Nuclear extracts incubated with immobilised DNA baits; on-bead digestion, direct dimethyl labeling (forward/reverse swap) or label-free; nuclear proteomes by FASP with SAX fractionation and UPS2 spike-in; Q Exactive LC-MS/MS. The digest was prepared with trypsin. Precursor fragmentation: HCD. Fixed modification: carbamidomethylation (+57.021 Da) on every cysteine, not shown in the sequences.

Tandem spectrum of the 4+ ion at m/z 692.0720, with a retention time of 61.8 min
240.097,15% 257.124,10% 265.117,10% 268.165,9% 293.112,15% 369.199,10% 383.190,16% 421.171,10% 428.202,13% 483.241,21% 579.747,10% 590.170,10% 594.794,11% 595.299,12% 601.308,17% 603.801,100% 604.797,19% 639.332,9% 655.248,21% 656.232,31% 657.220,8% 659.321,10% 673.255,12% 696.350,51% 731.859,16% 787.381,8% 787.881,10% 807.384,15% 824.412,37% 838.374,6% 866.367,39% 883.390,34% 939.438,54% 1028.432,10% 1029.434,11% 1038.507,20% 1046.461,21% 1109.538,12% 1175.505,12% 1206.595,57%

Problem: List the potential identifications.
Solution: QEYHDPLYEQAGQPAVDQGGVNGHR (99%)

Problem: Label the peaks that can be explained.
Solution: {"240.097": "b2-H2O", "257.124": "QAG internal", "265.117": "EY-CO internal", "268.165": "PAV internal", "293.112": "EY internal", "369.199": "y3", "383.190": "PAVD internal", "421.171": "b3", "483.241": "y4", "594.794": "y12-H2O^2", "595.299": "y12-H2O^2 iso1", "603.801": "y12^2", "639.332": "y6", "655.248": "b5-H2O", "656.232": "b5-NH3", "659.321": "y13-NH3^2", "673.255": "b5", "696.350": "y7", "731.859": "y15^2", "787.381": "y16-NH3^2", "787.881": "y16-NH3^2 iso1", "807.384": "y8-NH3", "824.412": "y8", "866.367": "b7-NH3", "883.390": "b7", "939.438": "y9", "1029.434": "b8-NH3", "1038.507": "y10", "1046.461": "b8", "1109.538": "y11", "1175.505": "b9", "1206.595": "y12"}

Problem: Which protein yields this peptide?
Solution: ETS translocation variant 4 (ETV4, P43268), residues 227 to 251.

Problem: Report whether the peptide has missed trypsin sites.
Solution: No missed sites.